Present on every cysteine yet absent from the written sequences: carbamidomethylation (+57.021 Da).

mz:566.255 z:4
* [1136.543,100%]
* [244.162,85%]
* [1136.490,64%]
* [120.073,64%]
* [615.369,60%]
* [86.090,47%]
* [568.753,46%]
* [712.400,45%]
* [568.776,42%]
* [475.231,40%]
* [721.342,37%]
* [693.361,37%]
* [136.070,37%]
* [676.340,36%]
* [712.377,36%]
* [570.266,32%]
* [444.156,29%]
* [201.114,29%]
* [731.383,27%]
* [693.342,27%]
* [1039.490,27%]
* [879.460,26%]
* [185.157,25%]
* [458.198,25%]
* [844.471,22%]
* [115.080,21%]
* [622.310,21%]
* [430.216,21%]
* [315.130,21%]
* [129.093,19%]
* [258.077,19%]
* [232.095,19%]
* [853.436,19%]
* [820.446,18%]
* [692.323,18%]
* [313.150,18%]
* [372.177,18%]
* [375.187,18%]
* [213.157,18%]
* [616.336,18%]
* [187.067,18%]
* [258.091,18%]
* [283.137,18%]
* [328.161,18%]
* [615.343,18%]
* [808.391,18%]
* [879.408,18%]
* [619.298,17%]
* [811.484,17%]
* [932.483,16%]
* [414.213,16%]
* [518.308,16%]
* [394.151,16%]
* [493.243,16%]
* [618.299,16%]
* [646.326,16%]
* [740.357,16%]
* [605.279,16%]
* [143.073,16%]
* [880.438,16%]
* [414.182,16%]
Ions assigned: y2 (244.16), y10 (1136.49), y10²⁺ (568.75), b5 (475.23), y6 (693.36), y6-NH3 (676.34), PCAD internal (444.16), b5-NH3 (458.20), b6 (622.31), ADQ internal (315.13), b4 (328.16), y7 (808.39), y8 (879.41), y11²⁺ (618.30), b6-NH3 (605.28)
Candidates, best first:
- AAANFFSASCVPCADQSSFPK - very likely
Modified residues: only the fixed ones
Intensity explained: 29%
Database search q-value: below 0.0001
Protein match: Serotransferrin (TF, Q29443)
Position in protein: 167-187
Protein's organism: Bos taurus

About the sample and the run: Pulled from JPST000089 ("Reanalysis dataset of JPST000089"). The specimen is from Homo sapiens. Conditions of this sample: strain: TIG-120; material: dermal fibroblast cells. The digest was prepared with trypsin. Run on TripleTOF 5600.